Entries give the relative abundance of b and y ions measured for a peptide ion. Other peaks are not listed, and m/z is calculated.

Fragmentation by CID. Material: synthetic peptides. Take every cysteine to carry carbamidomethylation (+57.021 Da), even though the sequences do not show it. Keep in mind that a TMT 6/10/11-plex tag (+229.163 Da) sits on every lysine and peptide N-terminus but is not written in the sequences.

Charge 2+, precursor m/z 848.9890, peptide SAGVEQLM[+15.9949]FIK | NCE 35
<peaks>
317.202 = 20.0 = b1
376.276 = 100.0 = y1
388.239 = 19.0 = b2
445.261 = 29.0 = b3
448.777 = 2.0 = y5 2+
489.360 = 46.0 = y2
544.329 = 40.0 = b4
577.328 = 2.0 = y7 2+
636.428 = 52.0 = y3
655.373 = 4.0 = y9 2+
673.372 = 65.0 = b5
690.892 = 4.0 = y10 2+
783.464 = 35.0 = y4
801.430 = 49.0 = b6
896.548 = 18.0 = y5
914.514 = 54.0 = b7
1024.606 = 39.0 = y6
1061.550 = 25.0 = b8
1153.649 = 32.0 = y7
1208.618 = 27.0 = b9
1252.717 = 5.0 = y8
1309.739 = 15.0 = y9
1321.702 = 65.0 = b10
1380.776 = 16.0 = y10
</peaks>

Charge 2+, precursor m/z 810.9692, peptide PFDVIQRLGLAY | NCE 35
<peaks>
366.202 = 1.0 = y3
474.291 = 7.0 = b2
516.814 = 3.0 = y9 2+
543.319 = 14.0 = b7 2+
589.318 = 100.0 = b3
599.861 = 7.0 = b8 2+
628.372 = 16.0 = b9 2+
647.861 = 1.0 = y11 2+
684.914 = 41.0 = b10 2+
688.387 = 17.0 = b4
692.409 = 7.0 = y6
720.432 = 67.0 = b11 2+
801.471 = 16.0 = b5
820.468 = 4.0 = y7
929.529 = 10.0 = b6
933.552 = 13.0 = y8
1032.620 = 93.0 = y9
1085.630 = 2.0 = b7
1147.647 = 10.0 = y10
1255.736 = 1.0 = b9
1294.715 = 4.0 = y11
</peaks>

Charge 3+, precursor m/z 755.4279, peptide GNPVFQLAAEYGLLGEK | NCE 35
<peaks>
376.276 = 18.6 = y1
504.800 = 2.1 = y7 2+
505.318 = 27.8 = y2
562.340 = 100.0 = y3
569.321 = 3.1 = y8 2+
597.356 = 3.1 = b4
640.358 = 2.1 = y10 2+
675.424 = 11.3 = y4
696.900 = 3.1 = y11 2+
744.424 = 2.1 = b5
788.508 = 5.2 = y5
834.464 = 1.0 = y13 2+
845.529 = 9.3 = y6
872.483 = 4.1 = b6
985.567 = 3.1 = b7
1008.593 = 2.1 = y7
1056.604 = 6.2 = b8
1127.641 = 3.1 = b9
1256.684 = 4.1 = b10
1419.747 = 1.0 = b11
</peaks>

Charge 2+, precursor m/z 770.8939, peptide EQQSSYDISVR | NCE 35
<peaks>
359.213 = 60.0 = b1
376.701 = 20.0 = y6 2+
474.303 = 60.0 = y4
487.271 = 40.0 = b2
589.330 = 20.0 = y5
702.362 = 60.0 = b4
752.394 = 60.0 = y6
926.458 = 40.0 = y8
1054.516 = 60.0 = y9
1067.484 = 100.0 = b7
1180.568 = 40.0 = b8
1182.575 = 60.0 = y10
1366.669 = 40.0 = b10
</peaks>

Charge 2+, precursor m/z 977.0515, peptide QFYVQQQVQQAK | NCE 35
<peaks>
358.229 = 34.0 = b1
376.276 = 44.0 = y1
447.313 = 36.0 = y2
505.297 = 52.0 = b2
529.811 = 2.0 = y7 2+
575.371 = 31.0 = y3
593.841 = 1.0 = y8 2+
668.361 = 100.0 = b3
703.430 = 57.0 = y4
767.429 = 86.0 = b4
798.441 = 2.0 = y11 2+
802.498 = 50.0 = y5
895.488 = 69.0 = b5
930.557 = 43.0 = y6
1023.546 = 45.0 = b6
1058.616 = 51.0 = y7
1151.605 = 57.0 = b7
1186.674 = 82.0 = y8
1250.673 = 52.0 = b8
1285.743 = 55.0 = y9
1378.732 = 29.0 = b9
1448.806 = 38.0 = y10
1506.790 = 22.0 = b10
1577.827 = 25.0 = b11
1595.874 = 37.0 = y11
</peaks>

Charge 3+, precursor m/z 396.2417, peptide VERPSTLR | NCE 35
<peaks>
175.119 = 20.0 = y1
287.171 = 19.0 = y5 2+
288.203 = 6.0 = y2
307.695 = 100.0 = b3 2+
329.239 = 20.0 = b1
356.221 = 8.0 = b4 2+
365.222 = 34.0 = y6 2+
389.251 = 10.0 = y3
429.743 = 10.0 = y7 2+
450.261 = 27.0 = b6 2+
458.281 = 29.0 = b2
476.283 = 18.0 = y4
506.803 = 68.0 = b7 2+
573.336 = 68.0 = y5
614.382 = 2.0 = b3
</peaks>

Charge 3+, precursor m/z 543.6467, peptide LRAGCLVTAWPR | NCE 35
<peaks>
175.119 = 7.2 = y1
229.629 = 1.4 = y3 2+
250.181 = 8.7 = b2 2+
272.172 = 13.0 = y2
285.700 = 1.4 = b3 2+
314.211 = 7.2 = b4 2+
315.672 = 1.4 = y5 2+
394.226 = 21.7 = b5 2+
450.768 = 33.3 = b6 2+
458.251 = 21.7 = y3
499.355 = 4.3 = b2
500.302 = 27.5 = b7 2+
501.763 = 5.8 = y8 2+
529.288 = 100.0 = y4
530.274 = 24.6 = y9 2+
550.826 = 29.0 = b8 2+
565.792 = 2.9 = y10 2+
586.345 = 84.1 = b9 2+
627.414 = 2.9 = b4
630.336 = 79.7 = y5
643.843 = 2.9 = y11 2+
679.384 = 73.9 = b10 2+
727.911 = 21.7 = b11 2+
729.404 = 42.0 = y6
842.488 = 8.7 = y7
900.529 = 4.3 = b6
999.597 = 2.9 = b7
1171.682 = 10.1 = b9
</peaks>